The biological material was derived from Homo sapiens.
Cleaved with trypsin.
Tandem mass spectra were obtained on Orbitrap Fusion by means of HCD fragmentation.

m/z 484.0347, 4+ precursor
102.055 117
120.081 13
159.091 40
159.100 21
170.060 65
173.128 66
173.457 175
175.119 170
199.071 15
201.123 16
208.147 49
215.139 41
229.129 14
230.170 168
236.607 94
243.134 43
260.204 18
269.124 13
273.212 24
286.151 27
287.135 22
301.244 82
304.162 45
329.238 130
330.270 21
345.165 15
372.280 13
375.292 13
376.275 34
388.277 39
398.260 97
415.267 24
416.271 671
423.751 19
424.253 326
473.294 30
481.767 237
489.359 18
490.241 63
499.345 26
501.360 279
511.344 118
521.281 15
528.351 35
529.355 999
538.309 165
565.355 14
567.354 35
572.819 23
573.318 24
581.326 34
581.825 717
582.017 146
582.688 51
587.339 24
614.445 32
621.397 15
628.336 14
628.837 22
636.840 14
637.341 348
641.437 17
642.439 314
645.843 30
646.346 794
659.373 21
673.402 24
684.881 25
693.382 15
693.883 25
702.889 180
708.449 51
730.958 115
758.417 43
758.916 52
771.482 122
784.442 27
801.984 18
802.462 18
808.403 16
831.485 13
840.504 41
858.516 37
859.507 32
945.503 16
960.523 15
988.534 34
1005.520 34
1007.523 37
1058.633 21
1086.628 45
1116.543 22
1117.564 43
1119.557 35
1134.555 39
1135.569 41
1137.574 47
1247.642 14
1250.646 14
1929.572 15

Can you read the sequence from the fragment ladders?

At charge 4+, a precursor m/z of 484.0347 gives a neutral mass of 1932.110 Da.

With water plus a proton (19.018) as the starting point, the y ladder from the C-terminus reads:
y1 175.119: +156.101 = R
y2 304.162: +129.043 = E
y3 490.241: +186.079 = W
Interval from the last y ion to the full peptide (MH+): 1442.88 = an unassigned stretch

b series, read from the N-terminus, beginning at a proton (1.007):
b1 329.238: +328.231 = V with the terminal +229.16
b2 416.271: +87.033 = S
b3 529.355: +113.084 = L/I
b4 642.439: +113.084 = L/I
b5 771.482: +129.043 = E
b6 858.516: +87.034 = S
b8 1086.628: +228.112 = a gap that could be D + L/I, or E + V, or M + P

b 1086.628 plus y 490.241 differs from the neutral mass plus two protons by 357.26 = K(+229.16)

What the steps support is (tmt)-VSLLES[gap 228.112]K(tmt)WER; they leave the rest open. Any L could be I.

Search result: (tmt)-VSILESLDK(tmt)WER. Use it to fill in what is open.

Gap 228.112 -> LD (228.111)
Total: 1932.109 Da calculated, 1932.110 Da from the precursor.

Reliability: 99%
Ions assigned:
E immonium: 102.055
W immonium: 159.091
int SI-CO: 173.128
y1: 175.119
int SI: 201.123
int LE-CO: 215.139
whole tag: 230.170
int LE: 243.134
y2-H2O: 286.151
y2-NH3: 287.135
a1: 301.244
y2: 304.162
b1: 329.238
a2: 388.277
b2-H2O: 398.260
b2: 416.271
y4^2+: 424.253
int DK(tmt): 473.294
y5^2+: 481.767
y3: 490.241
a3: 501.360
b3-H2O: 511.344
b3: 529.355
y6^2+: 538.309
y7-H2O^2+: 572.819
y7-H2O^2+ iso1: 573.318
y7^2+: 581.825
a4: 614.445
y8-H2O^2+: 637.341
b4: 642.439
y8^2+: 646.346
int DK(tmt)W: 659.373
y9-H2O^2+: 693.883
y9^2+: 702.889
b5: 771.482
b6-H2O: 840.504
b6: 858.516
y5-NH3: 945.503
a8: 1058.633
b8: 1086.628